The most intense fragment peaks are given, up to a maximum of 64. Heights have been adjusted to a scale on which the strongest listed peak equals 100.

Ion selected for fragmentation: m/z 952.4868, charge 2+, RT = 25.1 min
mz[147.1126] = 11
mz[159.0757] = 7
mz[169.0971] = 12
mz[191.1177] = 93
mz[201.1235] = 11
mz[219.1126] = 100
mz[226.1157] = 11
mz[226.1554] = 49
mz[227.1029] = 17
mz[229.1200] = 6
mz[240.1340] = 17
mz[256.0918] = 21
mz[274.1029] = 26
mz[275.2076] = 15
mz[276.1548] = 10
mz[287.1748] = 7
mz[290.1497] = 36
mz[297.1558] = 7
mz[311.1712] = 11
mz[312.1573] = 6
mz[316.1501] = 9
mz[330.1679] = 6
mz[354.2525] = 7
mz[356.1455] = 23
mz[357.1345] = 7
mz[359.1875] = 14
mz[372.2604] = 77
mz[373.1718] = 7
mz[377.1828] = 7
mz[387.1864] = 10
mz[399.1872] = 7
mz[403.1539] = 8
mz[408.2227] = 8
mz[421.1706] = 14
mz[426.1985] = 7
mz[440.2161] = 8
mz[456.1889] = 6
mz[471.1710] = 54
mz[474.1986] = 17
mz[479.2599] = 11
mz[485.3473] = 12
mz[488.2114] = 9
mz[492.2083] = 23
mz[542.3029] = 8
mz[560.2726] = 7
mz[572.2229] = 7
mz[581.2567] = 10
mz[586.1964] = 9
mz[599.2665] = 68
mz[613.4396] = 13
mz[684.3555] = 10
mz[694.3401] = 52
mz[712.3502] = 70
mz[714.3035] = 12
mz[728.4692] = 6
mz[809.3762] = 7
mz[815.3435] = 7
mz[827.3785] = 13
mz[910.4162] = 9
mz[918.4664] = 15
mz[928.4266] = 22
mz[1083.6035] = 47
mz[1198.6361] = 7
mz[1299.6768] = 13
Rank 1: AFASDITDPEEDKIPKK (prob. 99%)
Mods: none
Error: +0.8 ppm
Bonds covered: 13 of 16
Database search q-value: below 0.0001
Protein match: S-arrestin (Sag, P20443)
Residues: 152-168
Species: Mus musculus
Annotation: 147.1126 is y1; 191.1177 is a2; 219.1126 is b2; 256.0918 is internal ASD-H2O; 274.1029 is internal ASD; 275.2076 is y2; 290.1497 is b3; 312.1573 is internal DIT-H2O; 316.1501 is internal SDI; 330.1679 is internal DIT; 354.2525 is y3-H2O; 356.1455 is internal PEE; 372.2604 is y3; 373.1718 is internal EDK; 377.1828 is b4; 387.1864 is internal ASDI; 421.1706 is internal FASD; 471.1710 is internal DPEE; 474.1986 is b5-H2O; 485.3473 is y4; 492.2083 is b5; 542.3029 is y9 2+; 599.2665 is internal PEEDK; 613.4396 is y5; 712.3502 is internal PEEDKI; 728.4692 is y6; 1083.6035 is y9; 1198.6361 is y10; 1299.6768 is y11

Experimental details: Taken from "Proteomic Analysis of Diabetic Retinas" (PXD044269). The sample was taken from Mus musculus. Conditions of this sample: strain: C57BL/6J; material: retina; extract: global proteome (no glycan enrichment). Digestion enzyme: trypsin. Spectra from LTQ Orbitrap Velos, fragmentation method HCD.